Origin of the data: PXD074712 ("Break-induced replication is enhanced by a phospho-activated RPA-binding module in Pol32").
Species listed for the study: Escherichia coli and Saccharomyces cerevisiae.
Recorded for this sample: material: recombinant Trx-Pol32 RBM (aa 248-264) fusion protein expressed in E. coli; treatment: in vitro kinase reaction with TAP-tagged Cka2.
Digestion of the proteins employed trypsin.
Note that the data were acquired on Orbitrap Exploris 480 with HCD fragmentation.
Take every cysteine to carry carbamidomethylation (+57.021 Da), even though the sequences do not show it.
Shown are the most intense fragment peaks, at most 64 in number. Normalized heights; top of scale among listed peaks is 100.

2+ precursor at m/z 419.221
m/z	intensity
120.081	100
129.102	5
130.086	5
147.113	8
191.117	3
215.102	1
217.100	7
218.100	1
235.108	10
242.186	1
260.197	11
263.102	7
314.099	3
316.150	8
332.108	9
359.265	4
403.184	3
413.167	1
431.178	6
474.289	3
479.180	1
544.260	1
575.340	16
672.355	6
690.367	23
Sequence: FDTDVLK
Estimated probability: 99%
Modified residues: none | Chemical formula: C38H60N8O13 | Calculated monoisotopic mass: 836.4280 Da | Intensity explained: 93% | Bonds covered: 6 of 6 | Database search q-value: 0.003 | Protein: Thioredoxin 1 (trxA, P0AA27) | Protein positions: 13-19 | Neutral mass: 836.427 Da | Termini: one end was not made by the enzyme
Matched peaks:
120.081	100	imm. F
129.102	5	y1-H2O
130.086	5	y1-NH3
147.113	8	y1
191.117	3	unknown
215.102	1	internal DV
217.100	7	unknown
218.100	1	unknown
235.108	10	a2
242.186	1	y2-H2O
260.197	11	y2
263.102	7	b2
314.099	3	internal DTD-H2O
316.150	8	internal TDV
332.108	9	internal DTD
359.265	4	y3
403.184	3	unknown
413.167	1	unknown
431.178	6	internal DTDV
474.289	3	y4
479.180	1	b4
544.260	1	unknown
575.340	16	y5
672.355	6	y6-H2O
690.367	23	y6